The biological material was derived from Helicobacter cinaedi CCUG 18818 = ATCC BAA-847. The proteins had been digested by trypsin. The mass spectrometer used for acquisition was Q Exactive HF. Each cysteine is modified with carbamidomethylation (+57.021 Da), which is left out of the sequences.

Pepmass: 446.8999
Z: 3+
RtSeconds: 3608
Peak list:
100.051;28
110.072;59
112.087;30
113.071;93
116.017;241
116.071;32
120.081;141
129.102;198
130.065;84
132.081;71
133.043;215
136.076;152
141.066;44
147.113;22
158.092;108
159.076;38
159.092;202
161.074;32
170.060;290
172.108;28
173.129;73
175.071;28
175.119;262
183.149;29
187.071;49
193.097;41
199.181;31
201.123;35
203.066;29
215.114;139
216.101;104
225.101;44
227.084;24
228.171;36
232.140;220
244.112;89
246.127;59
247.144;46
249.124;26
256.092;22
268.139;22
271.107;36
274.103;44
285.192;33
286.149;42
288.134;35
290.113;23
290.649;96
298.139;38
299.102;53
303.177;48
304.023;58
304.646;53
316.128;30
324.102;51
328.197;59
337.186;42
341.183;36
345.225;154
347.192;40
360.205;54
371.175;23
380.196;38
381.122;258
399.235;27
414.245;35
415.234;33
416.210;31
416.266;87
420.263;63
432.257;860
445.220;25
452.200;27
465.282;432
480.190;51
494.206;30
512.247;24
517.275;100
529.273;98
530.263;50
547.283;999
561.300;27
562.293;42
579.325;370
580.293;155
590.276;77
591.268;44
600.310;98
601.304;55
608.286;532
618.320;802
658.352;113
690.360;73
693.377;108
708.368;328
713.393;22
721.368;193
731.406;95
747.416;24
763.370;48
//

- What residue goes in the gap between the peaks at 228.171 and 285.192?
  Delta = 57.021; match: glycine (G) (residue mass 57.021).

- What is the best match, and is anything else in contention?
  KVGYCIADSLGR, probability 0.99

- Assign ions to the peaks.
  547.283 is y(5), 432.257 is y(4), 618.320 is y(6), 608.286 is b(5), 175.119 is y(1), 381.122 is GYC internal, 232.140 is y(2), 133.043 is imm(C(cam)), 721.368 is b(6), 580.293 is a(5), 345.225 is y(3), 136.076 is imm(Y), 215.114 is y(2)-NH3, 158.092 is y(1)-NH3, 693.377 is a(6), 529.273 is y(5)-H2O, 600.310 is y(6)-H2O, 731.406 is y(7), 590.276 is b(5)-H2O, 173.129 is SL-CO internal, 328.197 is y(3)-NH3, 304.646 is b(5)++, 480.190 is VGYC internal, 324.102 is YC internal, 187.071 is AD internal, 274.103 is ADS internal, 159.076 is AD-CO internal, 228.171 is b(2), 201.123 is SL internal, 414.245 is y(4)-H2O, 285.192 is b(3), 415.234 is y(4)-NH3, 494.206 is GYCI internal, 112.087 is imm(R-NH3), 203.066 is DS internal, 175.071 is DS-CO internal, 445.220 is b(8)-H2O++, 371.175 is y(10)+++, 256.092 is ADS-H2O internal, 713.393 is y(7)-H2O